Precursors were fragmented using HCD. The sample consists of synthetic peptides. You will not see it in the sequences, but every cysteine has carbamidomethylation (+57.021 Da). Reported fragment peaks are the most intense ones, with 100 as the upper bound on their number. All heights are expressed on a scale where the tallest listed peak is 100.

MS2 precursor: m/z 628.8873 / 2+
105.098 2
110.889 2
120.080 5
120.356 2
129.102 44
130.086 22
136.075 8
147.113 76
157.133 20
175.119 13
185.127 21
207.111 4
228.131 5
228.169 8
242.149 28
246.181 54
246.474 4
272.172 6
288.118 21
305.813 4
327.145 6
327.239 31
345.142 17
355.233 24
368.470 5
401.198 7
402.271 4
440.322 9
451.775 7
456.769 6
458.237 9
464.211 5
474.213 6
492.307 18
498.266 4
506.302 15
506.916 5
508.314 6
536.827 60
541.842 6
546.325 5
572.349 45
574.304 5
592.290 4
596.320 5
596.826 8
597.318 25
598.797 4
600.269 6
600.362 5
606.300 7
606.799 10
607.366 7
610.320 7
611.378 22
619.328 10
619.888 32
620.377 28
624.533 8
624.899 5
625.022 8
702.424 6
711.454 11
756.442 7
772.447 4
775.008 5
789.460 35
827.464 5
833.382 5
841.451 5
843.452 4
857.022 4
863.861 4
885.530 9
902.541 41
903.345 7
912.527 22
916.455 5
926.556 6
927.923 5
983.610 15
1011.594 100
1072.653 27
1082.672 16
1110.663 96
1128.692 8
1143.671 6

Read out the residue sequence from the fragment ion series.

The neutral mass of the precursor (m/z 628.8873, 2+) is 1255.760 Da.

The y ladder begins at 19.018 (water plus a proton) and is read from the C-terminus:
y1 147.113: +128.095 = K
y2 246.181: +99.068 = V
y? 402.271: +156.090 = a gap consistent with R, or G + V
y? 546.325: +144.054 = a gap consistent with G + S
y? 702.424: +156.099 = R
y? 789.460: +87.036 = S
y? 902.541: +113.081 = L/I
y? 1072.653: +170.112 = a gap consistent with A + V, or G + L/I
y? 1143.671: +71.018 = A
Step from the final y ion to the whole peptide (MH+): 113.10 = L/I

b ions in order from the N-terminus, measured from a proton (1.007):
b2 185.127: +184.120 = a gap consistent with A + L/I
b3 242.149: +57.022 = G
b4 355.233: +113.084 = L/I
b? 711.454: +356.221 = a gap (residues unknown)
b? 912.527: +201.073 = a gap consistent with N + S
b? 1011.594: +99.067 = V
b? 1110.663: +99.069 = V
MH+ minus water minus the last b ion: 128.09 = K

Joining the ladders at b 912.527 and y 402.271: 57.02 = G

Together the steps give LAGLLSR(144.054 Da)GVVK, with each open stretch written as its mass. Each L may be isoleucine.

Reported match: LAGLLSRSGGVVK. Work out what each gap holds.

SG accounts for the 144.054 gap (calc. 144.053).
Its calculated mass is 1255.761 Da, and the precursor gives 1255.760.

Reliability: 99%
Peak annotations:
mz,ion
129.10,y1-H2O+
130.09,y1-NH3+
147.11,y1+
157.13,a2+
185.13,b2+
228.17,y2-H2O+
242.15,b3+
246.18,y2+
327.24,y3-H2O+
355.23,b4+
402.27,y4+
451.78,y9++
456.77,b10++
506.30,b11++
508.31,y10++
536.83,y11++
546.33,y6+
572.35,y12++
619.89,p-H2O++
620.38,p-NH3++
702.42,y7+
711.45,b7+
789.46,y8+
902.54,y9+
912.53,b10+
1011.59,b11+
1072.65,y11+
1082.67,a12+
1110.66,b12+
1143.67,y12+